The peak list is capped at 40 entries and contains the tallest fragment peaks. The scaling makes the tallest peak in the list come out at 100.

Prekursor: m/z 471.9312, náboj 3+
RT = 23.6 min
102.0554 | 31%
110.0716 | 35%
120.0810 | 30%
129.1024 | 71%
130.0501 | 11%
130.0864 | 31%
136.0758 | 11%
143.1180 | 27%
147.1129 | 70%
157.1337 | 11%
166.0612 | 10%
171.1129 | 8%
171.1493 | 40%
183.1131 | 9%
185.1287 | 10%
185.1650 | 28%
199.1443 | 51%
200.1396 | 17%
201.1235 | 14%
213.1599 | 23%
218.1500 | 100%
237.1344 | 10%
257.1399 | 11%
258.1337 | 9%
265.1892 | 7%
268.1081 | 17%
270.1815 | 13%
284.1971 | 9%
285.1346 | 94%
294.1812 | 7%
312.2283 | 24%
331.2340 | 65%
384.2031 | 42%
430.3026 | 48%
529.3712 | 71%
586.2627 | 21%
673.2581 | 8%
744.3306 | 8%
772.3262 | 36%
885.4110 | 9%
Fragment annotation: 102.0554 -> immonium E, 110.0716 -> immonium H, 120.0810 -> immonium F, 129.1024 -> y1-H2O+, 130.0864 -> y1-NH3+, 143.1180 -> internal GI-CO, 147.1129 -> y1+, 157.1337 -> internal IA-CO, 171.1129 -> internal GI, 171.1493 -> internal VV-CO, 185.1287 -> internal IA, 185.1650 -> internal IV-CO, 199.1443 -> internal VV, 200.1396 -> y2-H2O+, 201.1235 -> y2-NH3+, 213.1599 -> internal IV, 218.1500 -> y2+, 237.1344 -> internal HV, 257.1399 -> a2+, 265.1892 -> y5++, 270.1815 -> internal GIV, 284.1971 -> internal VIA, 285.1346 -> b2+, 312.2283 -> internal IVV, 331.2340 -> y3+, 384.2031 -> b3+, 430.3026 -> y4+, 529.3712 -> y5+, 586.2627 -> b5+, 744.3306 -> a7+, 772.3262 -> b7+, 885.4110 -> b8+
Top candidate: FHVSDEGIVVIAK, 0.99
Elemental formula: C65H104N16O19
Calculated monoisotopic mass: 1412.7664 Da
Error: +3.8 ppm
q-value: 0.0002
Source protein: Glucose-1-phosphate adenylyltransferase (glgC, A0AAW4B7B9)
Protein's organism: Vibrio anguillarum
Stretches of unproven order: F1-H2, S4-D5, E6-G7

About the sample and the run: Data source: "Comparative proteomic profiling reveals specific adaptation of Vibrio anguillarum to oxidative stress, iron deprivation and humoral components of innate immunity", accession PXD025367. Derived from Vibrio anguillarum. Cultures in LB with 2% salt (LBs20) at 25°C harvested at several OD600 values or grown in M9va with salmon serum; pellet and secretome separated, bead homogenization, TCA precipitation, trypsin digestion, nanoLC-MS/MS on Ultimate 3000 with Q Exactive. Protease: trypsin. Acquired on Q Exactive with HCD.